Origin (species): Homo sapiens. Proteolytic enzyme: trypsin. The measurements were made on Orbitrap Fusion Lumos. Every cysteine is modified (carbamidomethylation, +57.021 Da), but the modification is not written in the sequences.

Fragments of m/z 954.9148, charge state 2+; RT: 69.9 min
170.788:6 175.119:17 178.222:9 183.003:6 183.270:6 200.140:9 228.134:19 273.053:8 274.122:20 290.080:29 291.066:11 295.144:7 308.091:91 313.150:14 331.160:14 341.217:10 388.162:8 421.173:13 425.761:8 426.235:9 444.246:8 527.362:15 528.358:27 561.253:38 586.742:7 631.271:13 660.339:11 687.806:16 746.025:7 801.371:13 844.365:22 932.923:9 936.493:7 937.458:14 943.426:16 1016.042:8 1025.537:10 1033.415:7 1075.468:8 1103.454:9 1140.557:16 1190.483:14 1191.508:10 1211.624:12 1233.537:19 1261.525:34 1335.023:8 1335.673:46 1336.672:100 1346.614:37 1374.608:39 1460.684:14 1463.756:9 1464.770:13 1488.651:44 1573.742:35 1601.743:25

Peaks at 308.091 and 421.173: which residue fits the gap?
The residue mass of leucine or isoleucine (L/I) is 113.084, which matches the gap of 113.082.

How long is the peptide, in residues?
The peptide has 17 residues.

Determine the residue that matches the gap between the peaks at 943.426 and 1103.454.
The separation is 160.028, consistent with cysteine (C) with carbamidomethylation at residue mass 160.031.

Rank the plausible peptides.
GEMSRPGEVCSALNLCE (very strong)

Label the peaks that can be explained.
200.140 (int(LN-CO)), 228.134 (int(LN)), 274.122 (int(LC)), 290.080 (y2-H2O), 308.091 (y2), 341.217 (int(LNL)), 388.162 (int(NLC)), 421.173 (y3), 586.742 (b11-H2O²⁺), 631.271 (b12²⁺), 687.806 (b13²⁺), 801.371 (b15²⁺), 844.365 (b8), 943.426 (b9), 1075.468 (a10), 1103.454 (b10), 1190.483 (b11), 1233.537 (y11-H2O), 1261.525 (b12), 1346.614 (a13), 1374.608 (b13), 1488.651 (b14), 1573.742 (a15), 1601.743 (b15)

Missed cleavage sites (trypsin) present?
No.

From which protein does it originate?
Prosaposin (PSAP, P07602), residues 123 to 139.

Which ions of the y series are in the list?
y2 and y3.

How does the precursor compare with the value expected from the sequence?
Calculated m/z 954.9161 implies an error of -1.3 ppm.